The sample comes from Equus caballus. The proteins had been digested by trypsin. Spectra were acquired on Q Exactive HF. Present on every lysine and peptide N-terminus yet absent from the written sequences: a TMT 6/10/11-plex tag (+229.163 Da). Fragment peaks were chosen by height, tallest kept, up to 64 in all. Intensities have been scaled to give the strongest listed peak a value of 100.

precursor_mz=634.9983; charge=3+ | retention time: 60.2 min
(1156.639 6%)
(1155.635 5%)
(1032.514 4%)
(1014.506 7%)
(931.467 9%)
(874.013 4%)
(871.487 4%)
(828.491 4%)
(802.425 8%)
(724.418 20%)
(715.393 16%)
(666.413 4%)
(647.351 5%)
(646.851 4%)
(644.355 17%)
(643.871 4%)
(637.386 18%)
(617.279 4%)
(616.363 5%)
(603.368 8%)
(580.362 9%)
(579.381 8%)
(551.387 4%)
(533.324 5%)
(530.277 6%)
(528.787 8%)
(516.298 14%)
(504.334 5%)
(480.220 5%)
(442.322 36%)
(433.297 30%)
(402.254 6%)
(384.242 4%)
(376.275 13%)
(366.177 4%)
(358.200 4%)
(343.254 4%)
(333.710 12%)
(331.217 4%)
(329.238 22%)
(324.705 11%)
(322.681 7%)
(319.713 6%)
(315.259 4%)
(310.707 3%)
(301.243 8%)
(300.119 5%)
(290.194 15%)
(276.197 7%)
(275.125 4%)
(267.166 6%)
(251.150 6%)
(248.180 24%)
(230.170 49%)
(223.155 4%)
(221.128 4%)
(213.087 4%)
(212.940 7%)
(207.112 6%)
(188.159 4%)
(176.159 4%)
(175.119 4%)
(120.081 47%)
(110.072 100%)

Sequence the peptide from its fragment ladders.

Charge 3+ and m/z 634.9983 put the neutral mass of the precursor at 1901.973 Da.

For the y series, read from the C-terminus and start from water plus a proton (19.018):
y1 376.275: +357.257 = K(+229.16)
y2 433.297: +57.022 = G
y3 580.362: +147.065 = F
y4 637.386: +57.024 = G
y5 724.418: +87.032 = S
y6 871.487: +147.069 = F
Spacing between the final y ion and MH+: 1031.49 = residues not identified by this step

The b ions, taken from the N-terminus, build up from a proton (1.007):
b1 331.217: +330.210 = T with the terminal +229.16
b2 402.254: +71.037 = A
b3 516.298: +114.044 = N
b4 644.355: +128.057 = Q
b5 715.393: +71.038 = A
b6 802.425: +87.032 = S
b7 931.467: +129.042 = E
b8 1032.514: +101.047 = T

Match = TANQASETFSGFGK, mass (calc.) = 1901.989 Da.

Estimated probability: 99%
Peak assignments:
120.081: immonium F
230.170: tag ion
331.217: b1
376.275: y1
384.242: b2-H2O
402.254: b2
433.297: y2
516.298: b3
580.362: y3
616.363: a4
637.386: y4
644.355: b4
715.393: b5
724.418: y5
802.425: b6
871.487: y6
931.467: b7
1014.506: b8-H2O
1032.514: b8